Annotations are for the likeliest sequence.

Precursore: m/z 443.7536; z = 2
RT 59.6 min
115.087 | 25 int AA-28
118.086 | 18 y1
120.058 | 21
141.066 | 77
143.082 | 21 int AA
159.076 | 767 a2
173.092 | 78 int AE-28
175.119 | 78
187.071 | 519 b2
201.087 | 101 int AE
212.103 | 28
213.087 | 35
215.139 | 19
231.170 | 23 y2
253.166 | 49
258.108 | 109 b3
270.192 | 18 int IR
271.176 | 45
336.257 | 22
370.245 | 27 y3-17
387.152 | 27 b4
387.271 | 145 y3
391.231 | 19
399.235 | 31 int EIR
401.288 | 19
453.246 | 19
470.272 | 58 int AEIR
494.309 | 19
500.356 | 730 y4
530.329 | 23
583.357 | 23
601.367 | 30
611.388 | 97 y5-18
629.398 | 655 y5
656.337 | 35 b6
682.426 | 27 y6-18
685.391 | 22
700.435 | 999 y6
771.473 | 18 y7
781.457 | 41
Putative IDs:
1. DAAEIRLV: secure, 99%
PTMs: none
Precursor mass error: +0.8 ppm
Matched intensity: 88%
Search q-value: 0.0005
Protein match: Nucleolin (NCL, P19338)
Residues: 415-422
Neutral mass: 885.493 Da

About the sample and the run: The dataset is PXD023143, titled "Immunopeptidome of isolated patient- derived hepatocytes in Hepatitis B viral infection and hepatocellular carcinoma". The material is from Homo sapiens. Sample conditions: extract: HLA-I bound peptides (immunoprecipitation). No enzymatic digestion preceded the measurement of these peptides. Instrument used: Orbitrap Fusion Lumos. Fragmentation used: HCD.